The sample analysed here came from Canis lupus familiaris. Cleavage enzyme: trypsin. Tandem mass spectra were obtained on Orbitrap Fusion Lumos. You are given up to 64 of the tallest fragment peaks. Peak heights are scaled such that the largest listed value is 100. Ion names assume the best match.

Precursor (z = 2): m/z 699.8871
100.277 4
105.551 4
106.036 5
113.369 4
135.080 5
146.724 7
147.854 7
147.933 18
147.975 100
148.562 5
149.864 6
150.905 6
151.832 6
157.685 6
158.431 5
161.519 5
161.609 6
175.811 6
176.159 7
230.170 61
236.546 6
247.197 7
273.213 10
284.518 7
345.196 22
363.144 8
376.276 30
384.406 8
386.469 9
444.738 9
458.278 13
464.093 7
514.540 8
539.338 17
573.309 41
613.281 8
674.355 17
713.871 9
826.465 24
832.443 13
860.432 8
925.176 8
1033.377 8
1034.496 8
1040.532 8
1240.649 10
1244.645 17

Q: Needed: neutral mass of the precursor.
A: 1397.760 Da, calculated as (m/z − 1.00728) × 2.

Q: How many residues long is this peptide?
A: Peptide length = 7 residues.

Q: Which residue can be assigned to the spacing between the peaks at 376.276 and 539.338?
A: The observed gap, 163.062, agrees with the residue mass of tyrosine (Y), 163.063.

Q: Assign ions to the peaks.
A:
- y(1) +K(tmt), 376.28
- y(2) +Y, 539.34
- y(4) +TW, 826.47
- b(1) +(tmt)-D, 345.20
- b(2) +L, 458.28
- b(3) +D, 573.31
- b(4) +T, 674.36
- b(5) +W, 860.43
- a(5), 832.44
- tag ion, 230.17

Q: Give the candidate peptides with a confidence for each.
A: (tmt)-DLDTWYK(tmt) (confidence 99%)

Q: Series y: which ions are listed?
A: y1, y2 and y4.

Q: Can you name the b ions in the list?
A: b1, b2, b3, b4 and b5.

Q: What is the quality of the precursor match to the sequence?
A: The expected m/z is 699.8871, making the error 0.0 ppm.